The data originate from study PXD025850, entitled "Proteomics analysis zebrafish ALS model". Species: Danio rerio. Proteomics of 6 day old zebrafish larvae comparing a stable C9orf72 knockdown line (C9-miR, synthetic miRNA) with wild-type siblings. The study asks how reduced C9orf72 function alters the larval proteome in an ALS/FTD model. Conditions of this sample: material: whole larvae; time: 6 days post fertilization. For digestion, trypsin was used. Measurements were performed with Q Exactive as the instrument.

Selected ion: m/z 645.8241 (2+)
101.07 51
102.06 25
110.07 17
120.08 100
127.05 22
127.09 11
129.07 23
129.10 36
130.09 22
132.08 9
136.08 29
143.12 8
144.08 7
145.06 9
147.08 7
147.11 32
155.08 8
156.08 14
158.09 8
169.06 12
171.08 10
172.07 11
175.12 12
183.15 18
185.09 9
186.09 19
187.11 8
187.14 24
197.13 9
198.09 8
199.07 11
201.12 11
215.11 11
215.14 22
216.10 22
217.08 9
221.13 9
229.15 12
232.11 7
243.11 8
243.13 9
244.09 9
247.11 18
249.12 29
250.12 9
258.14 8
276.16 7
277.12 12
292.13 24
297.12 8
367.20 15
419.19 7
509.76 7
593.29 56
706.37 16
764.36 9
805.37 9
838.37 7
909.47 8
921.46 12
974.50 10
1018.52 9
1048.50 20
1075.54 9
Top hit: TNGPSQLPEGYK
Conf.: 90%
Also possible: none
Modified residues: none; Formula: C56H87N15O20; Error: +6.6 ppm; Share of listed intensity explained: 35%; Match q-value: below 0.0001; From protein: protein-arginine deiminase (padi2, A0A8M2BJD0); Position in protein: 208-219; Organism: Danio rerio
Annotation:
- imm. Q, 101.07
- imm. E, 102.06
- y1-H2O, 129.10
- y1-NH3, 130.09
- imm. Y, 136.08
- y1, 147.11
- b2-H2O, 198.09
- b2-NH3, 199.07
- b2, 216.10
- y3, 367.20
- y9^2, 509.76
- y5, 593.29
- y6, 706.37
- y8, 921.46
- y9, 1018.52
- y10, 1075.54